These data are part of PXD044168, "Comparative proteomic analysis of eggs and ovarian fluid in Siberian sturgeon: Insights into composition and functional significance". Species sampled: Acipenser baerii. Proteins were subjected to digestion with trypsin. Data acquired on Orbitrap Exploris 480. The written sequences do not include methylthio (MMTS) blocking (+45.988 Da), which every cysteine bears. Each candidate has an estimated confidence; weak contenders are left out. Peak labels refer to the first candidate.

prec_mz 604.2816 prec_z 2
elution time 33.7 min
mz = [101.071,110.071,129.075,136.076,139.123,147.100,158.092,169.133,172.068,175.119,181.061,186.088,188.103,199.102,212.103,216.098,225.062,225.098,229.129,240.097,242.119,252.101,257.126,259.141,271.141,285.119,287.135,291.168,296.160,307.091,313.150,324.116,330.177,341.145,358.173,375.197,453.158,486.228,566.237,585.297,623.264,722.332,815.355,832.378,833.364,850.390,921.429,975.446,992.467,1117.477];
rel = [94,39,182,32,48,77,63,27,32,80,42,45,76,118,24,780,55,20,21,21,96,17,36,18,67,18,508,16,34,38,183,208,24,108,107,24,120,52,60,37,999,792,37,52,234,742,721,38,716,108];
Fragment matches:
175.119: y1 +R
324.116: y2 +C
453.158: y3 +E
566.237: y4 +I
623.264: y5 +G
722.332: y6 +V
850.390: y7 +Q
921.429: y8 +A
992.467: y9 +A
216.098: b2 +TN
287.135: b3 +A
358.173: b4 +A
486.228: b5 +Q
585.297: b6 +V
158.092: y1-NH3
307.091: y2-NH3
832.378: y7-H2O
833.364: y7-NH3
975.446: y9-NH3
341.145: b4-NH3
188.103: a2
259.141: a3
330.177: a4
186.088: NA internal
257.126: NAA internal
271.141: AAQ internal
101.071: imm. Q
Likeliest peptide: TNAAQVGIECR
Confidence: 99%
Elemental formula: C47H82N16O17S2
Theoretical neutral mass: 1206.5485 Da
Precursor mass error: +0.1 ppm
Backbone bonds with an ion: 9 of 10
Stretches of unproven order: T1-N2